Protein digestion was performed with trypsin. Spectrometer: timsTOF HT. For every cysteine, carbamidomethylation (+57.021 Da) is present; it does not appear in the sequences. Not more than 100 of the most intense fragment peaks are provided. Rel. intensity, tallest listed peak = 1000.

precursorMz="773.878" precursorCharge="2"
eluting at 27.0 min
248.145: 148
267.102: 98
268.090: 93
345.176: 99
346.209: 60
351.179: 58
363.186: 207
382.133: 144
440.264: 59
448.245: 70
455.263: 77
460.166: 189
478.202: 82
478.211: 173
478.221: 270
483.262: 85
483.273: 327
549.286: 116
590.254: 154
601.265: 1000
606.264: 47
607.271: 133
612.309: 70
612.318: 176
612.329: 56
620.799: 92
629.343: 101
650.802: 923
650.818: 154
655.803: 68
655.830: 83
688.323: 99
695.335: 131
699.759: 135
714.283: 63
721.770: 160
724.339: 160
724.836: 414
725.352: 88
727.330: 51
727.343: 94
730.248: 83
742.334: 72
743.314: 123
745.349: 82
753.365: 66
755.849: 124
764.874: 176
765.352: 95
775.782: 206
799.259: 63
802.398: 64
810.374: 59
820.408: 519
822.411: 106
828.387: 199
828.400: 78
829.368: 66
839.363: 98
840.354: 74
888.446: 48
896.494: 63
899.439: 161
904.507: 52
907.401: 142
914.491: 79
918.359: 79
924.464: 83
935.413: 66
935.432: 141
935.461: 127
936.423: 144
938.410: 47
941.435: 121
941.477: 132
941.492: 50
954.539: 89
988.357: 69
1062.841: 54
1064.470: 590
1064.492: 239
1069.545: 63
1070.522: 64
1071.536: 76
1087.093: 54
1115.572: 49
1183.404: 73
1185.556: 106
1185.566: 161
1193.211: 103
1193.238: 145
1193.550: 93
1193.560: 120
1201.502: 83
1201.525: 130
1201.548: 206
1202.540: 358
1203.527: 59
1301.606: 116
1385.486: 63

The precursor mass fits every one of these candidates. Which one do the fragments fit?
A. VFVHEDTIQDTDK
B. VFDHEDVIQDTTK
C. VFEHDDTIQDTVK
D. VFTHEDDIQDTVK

Choice A (VFVHEDTIQDTDK).

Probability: 99%
Peak identities:
345.176 → y3-H2O
346.209 → b3
351.179 → y6-H2O 2+
363.186 → y3
382.133 → int(HED)
460.166 → int(QDTD)
478.211 → y4
483.273 → b4
601.265 → y10 2+
606.264 → y5
612.318 → b5
650.802 → y11 2+
724.339 → y12 2+
727.343 → b6
764.874 → precursor-H2O 2+
765.352 → precursor-NH3 2+
802.398 → y7-H2O
810.374 → b7-H2O
820.408 → y7
828.387 → b7
935.432 → y8
941.477 → b8
1064.470 → y9
1069.545 → b9
1201.525 → y10